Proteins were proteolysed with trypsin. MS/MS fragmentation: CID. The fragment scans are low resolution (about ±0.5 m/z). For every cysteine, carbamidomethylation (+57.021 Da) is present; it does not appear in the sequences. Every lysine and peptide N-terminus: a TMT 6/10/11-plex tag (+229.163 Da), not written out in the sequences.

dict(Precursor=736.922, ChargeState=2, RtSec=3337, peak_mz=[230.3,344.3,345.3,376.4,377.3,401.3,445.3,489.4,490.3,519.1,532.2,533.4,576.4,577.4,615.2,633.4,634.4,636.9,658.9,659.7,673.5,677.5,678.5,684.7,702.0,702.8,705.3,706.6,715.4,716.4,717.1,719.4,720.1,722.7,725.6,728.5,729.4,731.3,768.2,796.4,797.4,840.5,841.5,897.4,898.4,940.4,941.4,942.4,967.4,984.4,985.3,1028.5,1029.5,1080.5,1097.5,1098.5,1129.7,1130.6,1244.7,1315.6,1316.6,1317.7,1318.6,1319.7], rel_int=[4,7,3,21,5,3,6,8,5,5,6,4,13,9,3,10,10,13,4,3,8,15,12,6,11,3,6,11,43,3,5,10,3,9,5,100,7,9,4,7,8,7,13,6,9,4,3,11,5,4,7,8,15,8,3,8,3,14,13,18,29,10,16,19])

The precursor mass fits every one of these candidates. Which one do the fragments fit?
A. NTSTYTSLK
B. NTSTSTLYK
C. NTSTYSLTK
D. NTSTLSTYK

It's A: NTSTYTSLK.

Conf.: 99%
Interpreted peaks: 344.3 = b1, 376.4 = y1, 377.3 = y1 13C, 445.3 = b2, 489.4 = y2, 532.2 = b3, 576.4 = y3, 615.2 = b4-H2O, 633.4 = b4, 677.5 = y4, 796.4 = b5, 840.5 = y5, 897.4 = b6, 967.4 = b7-NH3, 984.4 = b7, 1080.5 = b8-NH3, 1097.5 = b8, 1129.7 = y8